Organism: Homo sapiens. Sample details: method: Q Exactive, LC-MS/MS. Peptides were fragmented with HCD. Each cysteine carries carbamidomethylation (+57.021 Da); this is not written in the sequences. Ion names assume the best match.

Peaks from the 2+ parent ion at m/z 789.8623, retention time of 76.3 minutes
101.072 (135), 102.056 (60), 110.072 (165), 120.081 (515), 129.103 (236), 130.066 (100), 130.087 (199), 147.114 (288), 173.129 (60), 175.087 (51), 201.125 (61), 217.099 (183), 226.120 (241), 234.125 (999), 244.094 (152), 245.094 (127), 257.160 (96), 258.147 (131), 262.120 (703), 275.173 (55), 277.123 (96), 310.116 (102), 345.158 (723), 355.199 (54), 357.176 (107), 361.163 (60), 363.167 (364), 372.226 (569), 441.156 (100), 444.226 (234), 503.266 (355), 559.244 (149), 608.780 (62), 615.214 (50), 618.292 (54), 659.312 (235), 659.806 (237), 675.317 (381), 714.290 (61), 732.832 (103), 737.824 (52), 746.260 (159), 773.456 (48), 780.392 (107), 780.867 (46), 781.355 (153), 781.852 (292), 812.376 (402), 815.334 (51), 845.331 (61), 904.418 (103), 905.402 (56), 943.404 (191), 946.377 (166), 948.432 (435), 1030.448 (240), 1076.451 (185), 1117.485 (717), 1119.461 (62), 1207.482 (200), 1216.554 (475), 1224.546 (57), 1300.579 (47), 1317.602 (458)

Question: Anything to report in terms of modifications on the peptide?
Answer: None.

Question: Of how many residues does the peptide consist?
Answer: 14 residues in total.

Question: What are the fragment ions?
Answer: immonium Q 101.072, immonium H 110.072, immonium F 120.081, y1-H2O 129.103, y1-NH3 130.087, y1 147.114, int(TV-CO) 173.129, int(TV) 201.125, int(PQ) 226.120, a2 234.125, b2-NH3 245.094, y2-H2O 257.160, y2-NH3 258.147, b2 262.120, y2 275.173, int(HGD) 310.116, b3-H2O 345.158, y3-NH3 355.199, b3 363.167, y3 372.226, int(MHGD) 441.156, b4-H2O 444.226, y4 503.266, y10++ 559.244, y11++ 608.780, y5 618.292, y12++ 659.312, y6 675.317, y13++ 732.832, precursor-NH3++ 781.355, y7 812.376, y8 943.404, y9 1030.448, b10 1076.451, y10 1117.485, b11 1207.482, y11 1216.554, y12-NH3 1300.579, y12 1317.602

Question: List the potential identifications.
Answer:
1. NFTVSSMHGDMPQK (very strong)

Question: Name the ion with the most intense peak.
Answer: The identity of the m/z 234.125 peak is a2: the first 2 residues (NF), charge 1+, minus CO.

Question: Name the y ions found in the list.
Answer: y1, y2, y3, y4, y5, y6, y7, y8, y9, y10, y11, y12 and y13.

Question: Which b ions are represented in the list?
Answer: b2, b3, b10 and b11.